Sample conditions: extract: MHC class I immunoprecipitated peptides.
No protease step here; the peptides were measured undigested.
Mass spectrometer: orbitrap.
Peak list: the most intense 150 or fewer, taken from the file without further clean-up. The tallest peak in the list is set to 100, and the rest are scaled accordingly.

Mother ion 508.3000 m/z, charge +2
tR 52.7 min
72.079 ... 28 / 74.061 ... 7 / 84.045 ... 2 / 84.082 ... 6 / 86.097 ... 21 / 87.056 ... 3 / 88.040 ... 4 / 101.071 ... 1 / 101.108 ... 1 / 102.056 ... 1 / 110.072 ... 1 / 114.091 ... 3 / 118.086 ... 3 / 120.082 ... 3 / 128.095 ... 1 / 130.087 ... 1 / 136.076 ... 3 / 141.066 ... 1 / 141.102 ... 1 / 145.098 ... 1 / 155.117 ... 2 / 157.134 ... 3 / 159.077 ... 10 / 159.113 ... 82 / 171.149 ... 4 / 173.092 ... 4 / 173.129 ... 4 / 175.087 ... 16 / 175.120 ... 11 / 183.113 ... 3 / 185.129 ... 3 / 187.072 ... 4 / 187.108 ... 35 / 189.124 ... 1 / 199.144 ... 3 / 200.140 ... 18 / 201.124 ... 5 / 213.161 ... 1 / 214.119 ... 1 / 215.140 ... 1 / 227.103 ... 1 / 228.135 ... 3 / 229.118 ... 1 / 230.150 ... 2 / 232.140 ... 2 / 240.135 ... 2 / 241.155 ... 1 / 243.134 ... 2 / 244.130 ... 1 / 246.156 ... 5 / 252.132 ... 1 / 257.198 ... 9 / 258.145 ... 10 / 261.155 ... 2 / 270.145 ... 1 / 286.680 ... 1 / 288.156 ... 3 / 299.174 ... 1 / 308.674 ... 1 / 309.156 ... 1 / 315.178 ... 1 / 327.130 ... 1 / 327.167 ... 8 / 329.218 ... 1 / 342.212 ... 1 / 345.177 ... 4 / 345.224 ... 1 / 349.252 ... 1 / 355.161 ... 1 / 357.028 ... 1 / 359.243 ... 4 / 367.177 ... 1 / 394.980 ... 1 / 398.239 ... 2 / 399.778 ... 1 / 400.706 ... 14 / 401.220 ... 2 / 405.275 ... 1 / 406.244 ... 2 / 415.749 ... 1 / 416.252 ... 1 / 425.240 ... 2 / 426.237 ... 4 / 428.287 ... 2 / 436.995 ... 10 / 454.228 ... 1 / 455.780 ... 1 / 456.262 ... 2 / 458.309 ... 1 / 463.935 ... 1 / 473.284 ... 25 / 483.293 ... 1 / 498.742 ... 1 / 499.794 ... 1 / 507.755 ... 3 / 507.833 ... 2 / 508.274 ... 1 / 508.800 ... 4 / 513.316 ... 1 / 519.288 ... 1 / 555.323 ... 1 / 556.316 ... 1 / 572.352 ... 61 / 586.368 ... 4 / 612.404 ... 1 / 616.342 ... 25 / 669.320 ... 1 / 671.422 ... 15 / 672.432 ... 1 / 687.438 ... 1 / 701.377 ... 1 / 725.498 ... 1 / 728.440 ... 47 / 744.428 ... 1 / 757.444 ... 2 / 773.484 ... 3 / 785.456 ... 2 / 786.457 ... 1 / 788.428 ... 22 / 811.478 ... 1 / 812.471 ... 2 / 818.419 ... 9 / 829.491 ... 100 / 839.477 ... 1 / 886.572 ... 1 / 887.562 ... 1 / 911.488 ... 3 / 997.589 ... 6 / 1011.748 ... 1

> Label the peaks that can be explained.
y1 +R: 175.120
y2 +A: 246.156
y3 +I: 359.243
y4 +N: 473.284
y5 +V: 572.352
y5²⁺: 286.680
y6 +V: 671.422
y7 +G: 728.440
y8 +T: 829.491
b2 +SV: 187.108
b3 +T: 288.156
b4 +G: 345.177
y3-NH3: 342.212
y4-NH3: 456.262
y5-NH3: 555.323
y8-H2O: 811.478
y8-NH3: 812.471
y8-H2O²⁺: 406.244
y9-H2O²⁺: 455.780
b3-H2O: 270.145
b4-H2O: 327.167
b5-H2O: 426.237
a2: 159.113
TG-H2O internal: 141.066
IA-CO internal: 157.134
TG internal: 159.077
VV-CO internal: 171.149
VT-CO internal: 173.129
VT-H2O internal: 183.113
IA internal: 185.129
VV internal: 199.144
NI-CO internal: 200.140
VT internal: 201.124
VN internal: 214.119
NI internal: 228.135
VTG-H2O internal: 240.135
VTG internal: 258.145
NIA internal: 299.174
VNIA internal: 398.239
Imm-V: 72.079
Imm-T: 74.061
Imm-L/I: 86.097
Imm-N: 87.056

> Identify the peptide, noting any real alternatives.
SVTGVVNIAR, probability 99%

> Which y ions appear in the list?
y1, y2, y3, y4, y5, y6, y7 and y8.